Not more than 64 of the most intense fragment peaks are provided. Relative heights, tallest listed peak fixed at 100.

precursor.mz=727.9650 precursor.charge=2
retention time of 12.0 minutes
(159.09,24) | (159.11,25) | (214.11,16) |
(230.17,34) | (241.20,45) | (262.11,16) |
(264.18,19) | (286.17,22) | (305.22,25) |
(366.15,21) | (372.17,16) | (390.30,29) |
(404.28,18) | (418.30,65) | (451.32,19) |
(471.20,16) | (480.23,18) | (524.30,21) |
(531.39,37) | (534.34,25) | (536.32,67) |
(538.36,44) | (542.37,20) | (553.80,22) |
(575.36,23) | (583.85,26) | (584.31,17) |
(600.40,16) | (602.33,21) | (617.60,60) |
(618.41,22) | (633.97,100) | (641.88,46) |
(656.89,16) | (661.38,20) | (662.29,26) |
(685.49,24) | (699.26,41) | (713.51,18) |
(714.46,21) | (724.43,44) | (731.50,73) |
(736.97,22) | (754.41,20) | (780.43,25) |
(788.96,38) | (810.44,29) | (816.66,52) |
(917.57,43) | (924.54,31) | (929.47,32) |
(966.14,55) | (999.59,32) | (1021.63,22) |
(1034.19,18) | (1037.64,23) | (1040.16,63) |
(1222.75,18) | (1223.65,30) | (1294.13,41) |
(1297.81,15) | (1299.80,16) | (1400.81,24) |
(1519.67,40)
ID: (tmtpro)-IISLWSK(tmtpro)
Probability correct: 99%
Mods: a TMTpro tag on the N-terminus and a TMTpro tag on K7
Monoisotopic mass: 1453.9154 Da
Precursor error: +0.0 ppm
Share of listed intensity explained: 25%
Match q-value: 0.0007
Source protein: GRAM domain-containing protein 2B (GRAMD2B, Q96HH9)
Position in protein: 64-70
Protein's organism: Homo sapiens
Order not shown by the fragments: none
Fragment ions:
(159.09,24) "imm W" | (159.11,25) "?" | (214.11,16) "?" |
(230.17,34) "?" | (241.20,45) "?" | (262.11,16) "?" |
(264.18,19) "?" | (286.17,22) "?" | (305.22,25) "cleaved tag" |
(366.15,21) "?" | (372.17,16) "?" | (390.30,29) "a1" |
(404.28,18) "?" | (418.30,65) "b1" | (451.32,19) "y1" |
(471.20,16) "?" | (480.23,18) "?" | (524.30,21) "?" |
(531.39,37) "b2" | (534.34,25) "?" | (536.32,67) "?" |
(538.36,44) "y2" | (542.37,20) "?" | (553.80,22) "?" |
(575.36,23) "?" | (583.85,26) "?" | (584.31,17) "?" |
(600.40,16) "b3-H2O" | (602.33,21) "?" | (617.60,60) "?" |
(618.41,22) "b3" | (633.97,100) "?" | (641.88,46) "?" |
(656.89,16) "?" | (661.38,20) "?" | (662.29,26) "?" |
(685.49,24) "?" | (699.26,41) "?" | (713.51,18) "?" |
(714.46,21) "?" | (724.43,44) "y3" | (731.50,73) "b4" |
(736.97,22) "?" | (754.41,20) "?" | (780.43,25) "?" |
(788.96,38) "?" | (810.44,29) "?" | (816.66,52) "?" |
(917.57,43) "b5" | (924.54,31) "y5" | (929.47,32) "?" |
(966.14,55) "?" | (999.59,32) "?" | (1021.63,22) "?" |
(1034.19,18) "?" | (1037.64,23) "y6" | (1040.16,63) "?" |
(1222.75,18) "?" | (1223.65,30) "?" | (1294.13,41) "?" |
(1297.81,15) "?" | (1299.80,16) "?" | (1400.81,24) "?" |
(1519.67,40) "?"

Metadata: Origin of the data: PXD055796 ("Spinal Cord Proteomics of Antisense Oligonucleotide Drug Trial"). Sample organism: Homo sapiens. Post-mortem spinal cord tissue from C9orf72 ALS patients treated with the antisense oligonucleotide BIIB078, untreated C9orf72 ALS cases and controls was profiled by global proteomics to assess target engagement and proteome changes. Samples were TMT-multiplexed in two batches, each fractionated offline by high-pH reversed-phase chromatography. Peptides were generated by digestion with trypsin. Mass spectrometer: Orbitrap Astral. Fragmentation method: HCD.